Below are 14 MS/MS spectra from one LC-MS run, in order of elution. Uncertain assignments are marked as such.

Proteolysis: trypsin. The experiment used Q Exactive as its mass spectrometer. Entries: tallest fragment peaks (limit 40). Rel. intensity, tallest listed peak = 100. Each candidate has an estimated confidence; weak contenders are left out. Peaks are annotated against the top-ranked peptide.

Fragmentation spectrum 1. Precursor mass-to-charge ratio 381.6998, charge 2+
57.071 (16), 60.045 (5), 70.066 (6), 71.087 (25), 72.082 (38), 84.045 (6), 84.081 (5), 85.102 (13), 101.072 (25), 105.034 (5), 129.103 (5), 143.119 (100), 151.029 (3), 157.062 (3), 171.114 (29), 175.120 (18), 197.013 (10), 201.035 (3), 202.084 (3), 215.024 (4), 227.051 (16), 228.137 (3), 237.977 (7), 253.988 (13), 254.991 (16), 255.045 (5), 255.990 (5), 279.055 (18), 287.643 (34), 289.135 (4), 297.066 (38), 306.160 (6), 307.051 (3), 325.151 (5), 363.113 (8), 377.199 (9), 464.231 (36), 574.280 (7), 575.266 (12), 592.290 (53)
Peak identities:
m/z 175.12: y1
m/z 306.16: y2
m/z 377.20: y3
m/z 464.23: y4
m/z 592.29: y5
m/z 171.11: b2
m/z 289.14: y2-NH3
m/z 574.28: y5-H2O
m/z 575.27: y5-NH3
m/z 287.64: y5-H2O++
m/z 143.12: a2
m/z 228.14: VQ internal
m/z 60.05: imm S
m/z 72.08: imm V
m/z 84.05: imm Q-NH3
m/z 101.07: imm Q
Candidates, best first: {"AVQSAMR": "very strong, 99%"}
Mods: none | Bond coverage: 5 of 6

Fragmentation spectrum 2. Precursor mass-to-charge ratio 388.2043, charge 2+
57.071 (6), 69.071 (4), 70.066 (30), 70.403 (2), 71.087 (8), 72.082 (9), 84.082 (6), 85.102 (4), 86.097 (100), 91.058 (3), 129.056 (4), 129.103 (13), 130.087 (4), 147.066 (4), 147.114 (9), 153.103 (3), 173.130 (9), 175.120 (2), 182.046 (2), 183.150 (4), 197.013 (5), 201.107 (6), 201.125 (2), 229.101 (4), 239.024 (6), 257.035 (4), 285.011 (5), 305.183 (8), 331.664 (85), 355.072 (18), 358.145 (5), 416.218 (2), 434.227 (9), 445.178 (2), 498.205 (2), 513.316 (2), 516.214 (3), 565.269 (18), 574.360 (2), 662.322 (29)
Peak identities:
m/z 147.11: y1
m/z 305.18: y3
m/z 434.23: y4
m/z 565.27: y5
m/z 662.32: y6
m/z 331.66: y6++
m/z 129.10: y1-H2O
m/z 130.09: y1-NH3
m/z 201.13: y2-NH3
m/z 416.22: y4-H2O
m/z 183.15: a2
m/z 201.11: PM-CO internal
m/z 229.10: PM internal
m/z 358.15: PME internal
m/z 445.18: PMES internal
m/z 516.21: PMESA internal
m/z 70.07: imm P
m/z 84.08: imm K-NH3
m/z 86.10: imm L/I
Candidates, best first: {"IPMESAK": "weak, 50%", "LPMESAK": "weak, 50%"}

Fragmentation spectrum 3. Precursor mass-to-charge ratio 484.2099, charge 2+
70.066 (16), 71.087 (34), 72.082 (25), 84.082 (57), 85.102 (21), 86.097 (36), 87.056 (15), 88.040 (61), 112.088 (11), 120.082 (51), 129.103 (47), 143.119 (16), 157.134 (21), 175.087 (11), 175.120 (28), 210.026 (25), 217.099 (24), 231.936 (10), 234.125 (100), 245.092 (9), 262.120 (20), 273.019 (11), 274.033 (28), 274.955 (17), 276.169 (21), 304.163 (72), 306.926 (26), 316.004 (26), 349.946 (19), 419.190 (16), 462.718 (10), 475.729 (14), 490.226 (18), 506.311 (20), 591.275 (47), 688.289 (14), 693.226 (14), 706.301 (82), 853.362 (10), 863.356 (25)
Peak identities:
m/z 175.12: y1
m/z 304.16: y2
m/z 419.19: y3
m/z 490.23: y4
m/z 591.28: y5
m/z 706.30: y6
m/z 262.12: b2
m/z 688.29: y6-H2O
m/z 245.09: b2-NH3
m/z 87.06: a1
m/z 234.13: a2
m/z 88.04: imm D
m/z 112.09: imm R-NH3
m/z 120.08: imm F
Candidates, best first: {"NFDTADER": "very strong, 99%"}
Mods: none | Bond coverage: 6 of 7

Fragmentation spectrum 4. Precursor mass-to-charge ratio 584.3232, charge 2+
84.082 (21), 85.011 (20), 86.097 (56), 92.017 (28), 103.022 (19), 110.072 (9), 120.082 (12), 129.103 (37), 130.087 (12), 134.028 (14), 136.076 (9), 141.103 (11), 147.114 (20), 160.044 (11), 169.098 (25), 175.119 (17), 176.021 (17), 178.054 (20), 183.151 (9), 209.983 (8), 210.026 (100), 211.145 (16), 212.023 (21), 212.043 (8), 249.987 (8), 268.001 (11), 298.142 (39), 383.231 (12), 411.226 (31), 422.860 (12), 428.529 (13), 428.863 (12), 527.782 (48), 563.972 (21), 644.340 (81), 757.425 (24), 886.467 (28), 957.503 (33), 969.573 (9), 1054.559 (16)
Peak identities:
m/z 175.12: y1
m/z 644.34: y6
m/z 757.43: y7
m/z 886.47: y8
m/z 957.50: y9
m/z 1054.56: y10
m/z 527.78: y10++
m/z 211.15: b2
m/z 411.23: b4
m/z 183.15: a2
m/z 383.23: a4
m/z 298.14: PAE internal
m/z 86.10: imm L/I
Candidates, best first: {"IPAELPEAATR": "very strong, 99%"}
Mods: none | Bond coverage: 6 of 10

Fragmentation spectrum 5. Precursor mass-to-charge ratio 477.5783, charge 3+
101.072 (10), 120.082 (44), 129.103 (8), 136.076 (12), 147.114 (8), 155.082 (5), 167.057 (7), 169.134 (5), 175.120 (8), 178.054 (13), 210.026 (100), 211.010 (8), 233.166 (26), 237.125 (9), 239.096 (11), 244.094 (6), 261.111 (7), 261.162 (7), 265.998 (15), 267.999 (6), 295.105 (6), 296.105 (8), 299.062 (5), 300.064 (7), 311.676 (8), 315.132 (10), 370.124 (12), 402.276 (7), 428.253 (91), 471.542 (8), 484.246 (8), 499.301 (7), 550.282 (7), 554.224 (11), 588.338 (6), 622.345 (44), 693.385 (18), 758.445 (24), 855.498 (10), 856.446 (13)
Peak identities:
m/z 175.12: y1
m/z 622.35: y5
m/z 311.68: y5++
m/z 693.39: y6
m/z 856.45: y7
m/z 261.16: b2
m/z 484.25: y8-NH3++
m/z 233.17: a2
m/z 315.13: ADQ internal
m/z 101.07: imm Q
m/z 120.08: imm F
m/z 136.08: imm Y
Candidates, best first: {"LFADQYAPHNVR": "strong, 90%"}
Mods: none | Bond coverage: 5 of 11

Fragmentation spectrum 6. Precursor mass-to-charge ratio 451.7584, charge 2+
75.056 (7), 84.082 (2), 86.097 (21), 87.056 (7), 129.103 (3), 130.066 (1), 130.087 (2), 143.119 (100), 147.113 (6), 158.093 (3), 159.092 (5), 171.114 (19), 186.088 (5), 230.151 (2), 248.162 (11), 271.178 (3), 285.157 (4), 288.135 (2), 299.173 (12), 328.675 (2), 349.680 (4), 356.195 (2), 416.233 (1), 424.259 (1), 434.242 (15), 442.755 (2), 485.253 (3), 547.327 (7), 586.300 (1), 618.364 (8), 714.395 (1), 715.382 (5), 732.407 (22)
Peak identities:
m/z 147.11: y1
m/z 248.16: y2
m/z 434.24: y3
m/z 547.33: y4
m/z 618.36: y5
m/z 732.41: y6
m/z 171.11: b2
m/z 285.16: b3
m/z 356.20: b4
m/z 129.10: y1-H2O
m/z 130.09: y1-NH3
m/z 230.15: y2-H2O
m/z 416.23: y3-H2O
m/z 714.40: y6-H2O
m/z 715.38: y6-NH3
m/z 143.12: a2
m/z 442.76: prec-H2O++
m/z 158.09: NA-CO internal
m/z 186.09: NA internal
m/z 288.14: WT internal
m/z 299.17: INA internal
m/z 485.25: NALW internal
m/z 84.08: imm K-NH3
m/z 86.10: imm L/I
m/z 87.06: imm N
m/z 159.09: imm W
Candidates, best first: {"GINALWTK": "very strong, 99%"}
Mods: none | Bond coverage: 6 of 7

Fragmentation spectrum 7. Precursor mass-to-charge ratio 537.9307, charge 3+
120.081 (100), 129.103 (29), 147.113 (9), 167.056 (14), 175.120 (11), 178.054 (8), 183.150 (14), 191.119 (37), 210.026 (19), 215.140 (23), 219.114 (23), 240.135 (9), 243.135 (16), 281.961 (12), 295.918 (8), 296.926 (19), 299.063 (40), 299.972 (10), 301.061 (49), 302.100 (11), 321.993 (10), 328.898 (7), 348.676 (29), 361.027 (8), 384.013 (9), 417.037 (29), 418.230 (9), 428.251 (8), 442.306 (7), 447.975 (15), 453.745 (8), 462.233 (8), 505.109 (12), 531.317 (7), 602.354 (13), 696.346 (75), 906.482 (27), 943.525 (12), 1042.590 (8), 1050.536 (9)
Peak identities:
m/z 175.12: y1
m/z 462.23: y4
m/z 696.35: y6
m/z 348.68: y6++
m/z 906.48: y8
m/z 453.75: y8++
m/z 1050.54: y10
m/z 219.11: b2
m/z 191.12: a2
m/z 302.10: ADD internal
m/z 120.08: imm F
Candidates, best first: {"FADDLGSPIPHSAER": "strong, 90%"}
Mods: none | Bond coverage: 6 of 14
Another precursor seems to contribute: LEAEKVAAAQALAAEK, 3+, precursor 538.30. Ions: y1 147.11, b2 243.14, y4 418.23, y5 531.32, y6 602.35, y10 943.53, y11 1042.59

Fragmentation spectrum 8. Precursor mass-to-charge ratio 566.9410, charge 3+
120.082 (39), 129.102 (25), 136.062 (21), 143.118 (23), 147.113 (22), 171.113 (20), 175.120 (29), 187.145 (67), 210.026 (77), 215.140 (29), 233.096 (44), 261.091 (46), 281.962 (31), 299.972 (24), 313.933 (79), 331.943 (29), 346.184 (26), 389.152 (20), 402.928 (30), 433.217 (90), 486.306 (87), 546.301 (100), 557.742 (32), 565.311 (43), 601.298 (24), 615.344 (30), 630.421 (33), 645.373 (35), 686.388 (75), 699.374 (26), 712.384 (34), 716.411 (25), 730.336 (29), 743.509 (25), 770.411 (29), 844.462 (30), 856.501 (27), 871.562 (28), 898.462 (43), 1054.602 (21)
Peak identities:
m/z 175.12: y1
m/z 565.31: y5
m/z 712.38: y6
m/z 601.30: b5
m/z 730.34: b6
m/z 120.08: imm F
Candidates, best first: {"SREEVEEQFGGLYR": "strong, 90%"}
Mods: none | Bond coverage: 5 of 13

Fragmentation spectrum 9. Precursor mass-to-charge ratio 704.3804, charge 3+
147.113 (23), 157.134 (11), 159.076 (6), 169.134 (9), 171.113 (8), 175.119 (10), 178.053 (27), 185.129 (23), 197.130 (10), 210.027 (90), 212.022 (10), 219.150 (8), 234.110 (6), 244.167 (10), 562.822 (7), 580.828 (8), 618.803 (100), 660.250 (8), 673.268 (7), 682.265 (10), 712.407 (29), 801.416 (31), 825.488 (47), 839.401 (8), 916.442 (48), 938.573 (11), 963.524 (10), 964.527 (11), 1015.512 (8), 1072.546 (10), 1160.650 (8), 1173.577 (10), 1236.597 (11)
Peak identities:
m/z 147.11: y1
m/z 244.17: y2
m/z 801.42: y8
m/z 916.44: y9
m/z 1015.51: y10
m/z 1173.58: y12
m/z 712.41: b8
m/z 825.49: b9
m/z 938.57: b10
Candidates, best first: {"KAGIVAGDIITGVDGQDVASPK": "strong, 90%"}
Mods: none | Bond coverage: 8 of 21

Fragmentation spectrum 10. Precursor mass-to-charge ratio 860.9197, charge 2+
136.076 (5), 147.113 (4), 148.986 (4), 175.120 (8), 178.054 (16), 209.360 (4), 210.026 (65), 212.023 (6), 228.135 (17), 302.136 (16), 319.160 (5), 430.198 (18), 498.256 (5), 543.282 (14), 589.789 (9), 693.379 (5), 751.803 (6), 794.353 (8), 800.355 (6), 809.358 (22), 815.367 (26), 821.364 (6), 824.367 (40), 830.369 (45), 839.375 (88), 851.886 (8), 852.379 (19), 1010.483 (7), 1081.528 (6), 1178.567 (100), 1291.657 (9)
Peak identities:
m/z 175.12: y1
m/z 693.38: y6
m/z 1010.48: y9
m/z 1081.53: y10
m/z 1178.57: y11
m/z 589.79: y11++
m/z 1291.66: y12
m/z 302.14: b3
m/z 430.20: b4
m/z 543.28: b5
m/z 136.08: imm Y
Candidates, best first: {"SDVQLPAGMEGYGIQR": "strong, 90%"}
Mods: none | Bond coverage: 7 of 15

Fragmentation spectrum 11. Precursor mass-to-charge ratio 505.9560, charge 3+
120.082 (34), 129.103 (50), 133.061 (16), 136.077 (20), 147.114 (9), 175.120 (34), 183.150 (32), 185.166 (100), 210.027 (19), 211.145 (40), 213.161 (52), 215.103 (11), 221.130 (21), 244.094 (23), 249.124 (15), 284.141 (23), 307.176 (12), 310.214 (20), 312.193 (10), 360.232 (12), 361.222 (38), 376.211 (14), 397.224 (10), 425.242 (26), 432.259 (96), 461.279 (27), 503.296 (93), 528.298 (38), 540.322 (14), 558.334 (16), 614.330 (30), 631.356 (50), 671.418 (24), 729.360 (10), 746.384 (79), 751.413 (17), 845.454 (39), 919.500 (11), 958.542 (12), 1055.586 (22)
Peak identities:
m/z 175.12: y1
m/z 361.22: y3
m/z 432.26: y4
m/z 503.30: y5
m/z 631.36: y6
m/z 746.38: y7
m/z 845.45: y8
m/z 958.54: y9
m/z 1055.59: y10
m/z 528.30: y10++
m/z 213.16: b2
m/z 360.23: b3
m/z 461.28: b4
m/z 558.33: b5
m/z 671.42: b6
m/z 614.33: y6-NH3
m/z 307.18: y6-H2O++
m/z 729.36: y7-NH3
m/z 540.32: b5-H2O
m/z 185.17: a2
m/z 183.15: PL-CO internal
m/z 211.15: PL internal
m/z 215.10: VD internal
m/z 221.13: FT-CO internal
m/z 244.09: DQ internal
m/z 249.12: FT internal
m/z 310.21: PLV internal
m/z 312.19: TPL internal
m/z 425.24: PLVD internal
m/z 120.08: imm F
Candidates, best first: {"VIFTPLVDQAASVR": "very strong, 99%"}
Mods: none | Bond coverage: 11 of 13

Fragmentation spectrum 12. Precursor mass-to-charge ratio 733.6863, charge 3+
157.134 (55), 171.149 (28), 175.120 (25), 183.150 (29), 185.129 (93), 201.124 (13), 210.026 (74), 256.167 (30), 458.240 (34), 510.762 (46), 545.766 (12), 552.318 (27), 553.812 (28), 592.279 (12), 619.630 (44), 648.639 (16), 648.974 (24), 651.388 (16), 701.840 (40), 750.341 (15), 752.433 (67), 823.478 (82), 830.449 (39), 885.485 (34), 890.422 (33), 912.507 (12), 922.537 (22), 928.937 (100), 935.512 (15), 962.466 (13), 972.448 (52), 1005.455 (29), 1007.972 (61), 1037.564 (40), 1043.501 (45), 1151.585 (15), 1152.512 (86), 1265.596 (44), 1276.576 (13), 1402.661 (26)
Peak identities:
m/z 175.12: y1
m/z 890.42: y8
m/z 1152.51: y10
m/z 1265.60: y11
m/z 1402.66: y12
m/z 701.84: y12++
m/z 928.94: y16++
m/z 972.45: y17++
m/z 648.64: y17+++
m/z 1007.97: y18++
m/z 1043.50: y19++
m/z 185.13: b2
m/z 256.17: b3
m/z 157.13: a2
m/z 592.28: PDELH internal
m/z 648.97: y17+++ isotope
Candidates, best first: {"LAASPDELHIFDSEGHSFAR": "very strong, 99%"}
Mods: none | Bond coverage: 9 of 19
Another precursor seems to contribute: ANSGHPGLPMGAADVATVLYTR, 3+, precursor 733.37. Ions: y4 552.32, y5 651.39, y6 752.43, y8 922.54, y9 1037.56, b14 1276.58

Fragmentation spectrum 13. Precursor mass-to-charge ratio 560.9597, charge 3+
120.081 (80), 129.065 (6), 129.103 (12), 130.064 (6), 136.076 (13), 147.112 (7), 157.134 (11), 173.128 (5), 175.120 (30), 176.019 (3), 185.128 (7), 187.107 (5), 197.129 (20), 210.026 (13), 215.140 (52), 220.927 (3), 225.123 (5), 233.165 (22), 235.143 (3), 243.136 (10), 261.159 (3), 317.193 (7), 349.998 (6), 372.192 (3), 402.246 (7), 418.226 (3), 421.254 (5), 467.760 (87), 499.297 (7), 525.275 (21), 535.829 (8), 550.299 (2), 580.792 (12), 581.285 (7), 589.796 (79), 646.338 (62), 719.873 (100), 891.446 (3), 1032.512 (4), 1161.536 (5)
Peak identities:
m/z 175.12: y1
m/z 421.25: y3
m/z 550.30: y4
m/z 418.23: y6++
m/z 467.76: y7++
m/z 525.28: y8++
m/z 589.80: y9++
m/z 646.34: y10++
m/z 719.87: y11++
m/z 243.14: b2
m/z 1032.51: y8-NH3
m/z 580.79: y9-H2O++
m/z 581.29: y9-NH3++
m/z 225.12: b2-H2O
m/z 372.19: b3-H2O
m/z 215.14: a2
m/z 233.17: IF-CO internal
m/z 261.16: IF internal
m/z 120.08: imm F
Candidates, best first: {"EIFIEDVREEFVR": "very strong, 99%"}
Mods: none | Bond coverage: 9 of 12

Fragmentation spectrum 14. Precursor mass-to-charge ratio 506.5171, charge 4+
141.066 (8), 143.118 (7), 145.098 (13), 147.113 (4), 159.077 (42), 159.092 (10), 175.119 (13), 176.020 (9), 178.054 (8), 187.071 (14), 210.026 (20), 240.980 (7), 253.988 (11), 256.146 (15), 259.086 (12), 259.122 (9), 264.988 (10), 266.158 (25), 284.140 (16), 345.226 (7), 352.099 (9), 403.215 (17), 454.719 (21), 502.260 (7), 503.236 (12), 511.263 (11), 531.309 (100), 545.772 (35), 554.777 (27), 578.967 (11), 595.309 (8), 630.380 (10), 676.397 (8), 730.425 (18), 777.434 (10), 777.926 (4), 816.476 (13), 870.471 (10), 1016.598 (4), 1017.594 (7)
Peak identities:
m/z 147.11: y1
m/z 531.31: y4
m/z 266.16: y4++
m/z 630.38: y5
m/z 816.48: y7
m/z 1016.60: y9
m/z 777.43: y14++
m/z 870.47: y15++
m/z 187.07: b2
m/z 159.08: a2
m/z 502.26: prec-NH3++++
m/z 256.15: PW-CO internal
m/z 284.14: PW internal
m/z 159.09: imm W
Candidates, best first: {"DAPWATIDHSLSVVPMRK": "strong, 90%"}
Mods: none | Bond coverage: 8 of 17